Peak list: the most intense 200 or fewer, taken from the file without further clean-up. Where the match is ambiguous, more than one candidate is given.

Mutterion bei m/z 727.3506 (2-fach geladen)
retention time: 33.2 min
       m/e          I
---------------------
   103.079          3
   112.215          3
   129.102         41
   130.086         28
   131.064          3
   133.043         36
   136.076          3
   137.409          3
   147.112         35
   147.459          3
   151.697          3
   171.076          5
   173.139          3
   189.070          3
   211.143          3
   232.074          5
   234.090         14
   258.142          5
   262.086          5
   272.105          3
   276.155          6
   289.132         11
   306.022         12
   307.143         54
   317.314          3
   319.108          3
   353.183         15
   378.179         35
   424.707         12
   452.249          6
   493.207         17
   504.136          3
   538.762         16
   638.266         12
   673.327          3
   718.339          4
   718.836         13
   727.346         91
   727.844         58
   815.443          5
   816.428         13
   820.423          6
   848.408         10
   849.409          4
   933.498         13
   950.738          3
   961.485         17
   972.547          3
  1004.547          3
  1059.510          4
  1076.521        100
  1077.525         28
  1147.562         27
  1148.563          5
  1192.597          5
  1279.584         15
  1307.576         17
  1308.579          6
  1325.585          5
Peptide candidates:
1. C[+57.0215]TGYRPIIDAC[+57.0215]K, 99%
Mods: carbamidomethylation on C1 and carbamidomethylation on C11 | Elemental formula: C61H100N18O19S2 | Monoisotopic mass: 1452.6854 Da | Mass error: +0.9 ppm | Intensity explained: 88% | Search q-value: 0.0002 | Protein match: Aldehyde oxidase (AOX1, Q06278) | Protein positions: 151-162 | Protein's organism: Homo sapiens | Measured neutral mass: 1452.687 Da | Residues whose order the peaks leave open: C1-T2, Y4-R5, P6-I7
Identified fragments:
- 1076.521: b9
- 727.346: p(2+)
- 727.844: p(2+) isotope
- 307.143: y2
- 129.102: y1-H2O
- 133.043: a1
- 378.179: y3
- 147.112: y1
- 130.086: y1-NH3
- 1077.525: b9 isotope
- 1147.562: b10
- 1307.576: b11
- 493.207: y4
- 961.485: b8
- 538.762: b9(2+)
- 1279.584: a11
- 234.090: a2
- 933.498: a8
- 816.428: y7
- 718.836: p-NH3(2+)
- 424.707: b7(2+)
- 638.266: b5
- 289.132: y2-H2O
- 848.408: b7
- 1308.579: b11 isotope
- 262.086: b2
- 1148.563: b10 isotope
- 1192.597: y10
- 232.074: internal AC[+57.0215]
- 1059.510: b9-NH3
- 849.409: b7 isotope
- 718.339: p-H2O(2+)
- 211.143: internal PI
- 136.076: immonium Y
- 319.108: b3

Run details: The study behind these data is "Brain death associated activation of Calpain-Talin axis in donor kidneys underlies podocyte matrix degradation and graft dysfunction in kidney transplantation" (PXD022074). The sample derives from Homo sapiens. Sample details: run type: fraction series; material: kidney cortex biopsy, pooled; fraction: gel slice 06. The digesting enzyme was trypsin. The data come from Q Exactive HF.